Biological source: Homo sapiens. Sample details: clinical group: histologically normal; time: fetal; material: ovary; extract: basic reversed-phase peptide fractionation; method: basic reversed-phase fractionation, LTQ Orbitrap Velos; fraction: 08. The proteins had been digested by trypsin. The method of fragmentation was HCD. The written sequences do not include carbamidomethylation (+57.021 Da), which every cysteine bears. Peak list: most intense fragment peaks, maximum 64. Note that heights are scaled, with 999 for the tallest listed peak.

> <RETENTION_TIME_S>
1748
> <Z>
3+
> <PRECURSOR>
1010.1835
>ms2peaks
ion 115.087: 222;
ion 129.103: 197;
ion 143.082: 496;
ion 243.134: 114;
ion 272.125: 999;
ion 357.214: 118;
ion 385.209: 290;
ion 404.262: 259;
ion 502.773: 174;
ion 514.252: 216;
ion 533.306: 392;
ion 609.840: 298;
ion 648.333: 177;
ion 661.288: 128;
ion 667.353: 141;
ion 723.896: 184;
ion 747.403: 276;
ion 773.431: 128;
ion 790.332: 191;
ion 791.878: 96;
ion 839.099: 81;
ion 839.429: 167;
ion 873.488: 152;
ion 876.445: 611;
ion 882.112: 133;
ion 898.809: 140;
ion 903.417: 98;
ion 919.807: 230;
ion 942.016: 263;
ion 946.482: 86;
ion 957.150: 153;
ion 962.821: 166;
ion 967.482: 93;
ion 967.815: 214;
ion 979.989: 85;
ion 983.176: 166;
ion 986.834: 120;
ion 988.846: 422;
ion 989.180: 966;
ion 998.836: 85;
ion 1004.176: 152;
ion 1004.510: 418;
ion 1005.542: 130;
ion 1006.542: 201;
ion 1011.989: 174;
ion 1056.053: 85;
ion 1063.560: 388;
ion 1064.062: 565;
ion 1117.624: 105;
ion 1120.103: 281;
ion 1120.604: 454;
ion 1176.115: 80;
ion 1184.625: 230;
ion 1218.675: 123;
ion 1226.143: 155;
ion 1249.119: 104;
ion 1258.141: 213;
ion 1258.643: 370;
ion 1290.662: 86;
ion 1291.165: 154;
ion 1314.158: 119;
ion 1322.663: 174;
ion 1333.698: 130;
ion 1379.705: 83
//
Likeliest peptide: AAELEM(ox)ELNEHSLVIDTLKEVDETRK (0.99)
Chemical formula: C128H214N34O48S | Calculated mass: 3027.5070 Da | Intensity explained: 86% | Protein match: Prefoldin subunit 2 (PFDN2, Q9UHV9) | Residues: 44-69 | Residues the ladder does not order: S12-L13, T24-K26
Fragment ions: {"115.087": "a2", "129.103": "y1-H2O", "143.082": "b2", "243.134": "int. EL", "272.125": "b3", "357.214": "a4", "385.209": "b4", "404.262": "y3", "502.773": "y8(2+)", "514.252": "b5", "533.306": "y4", "609.840": "y10(2+)", "648.333": "y5", "661.288": "b6", "667.353": "y11(2+)", "723.896": "y12(2+)", "747.403": "y6", "773.431": "y13(2+)", "790.332": "b7", "791.878": "b14(2+)", "873.488": "y15(2+)", "876.445": "y7", "903.417": "b8", "919.807": "y23(3+)", "942.016": "y16(2+)", "962.821": "y24(3+)", "988.846": "prec-CH4SO(3+)", "989.180": "prec-CH4SO(3+) iso1", "1004.176": "prec-H2O(3+)", "1004.510": "prec-NH3(3+)", "1006.542": "y17(2+)", "1063.560": "y18(2+)", "1064.062": "y18(2+) iso1", "1117.624": "y9", "1120.103": "y19(2+)", "1120.604": "y19(2+) iso1", "1176.115": "y20-NH3(2+)", "1184.625": "y20(2+)", "1218.675": "y10", "1226.143": "y21-CH4SO(2+)", "1258.141": "y21(2+)", "1258.643": "y21(2+) iso1", "1290.662": "y22-CH4SO(2+)", "1291.165": "y22-CH4SO(2+) iso1", "1314.158": "y22-NH3(2+)", "1322.663": "y22(2+)", "1333.698": "y11"}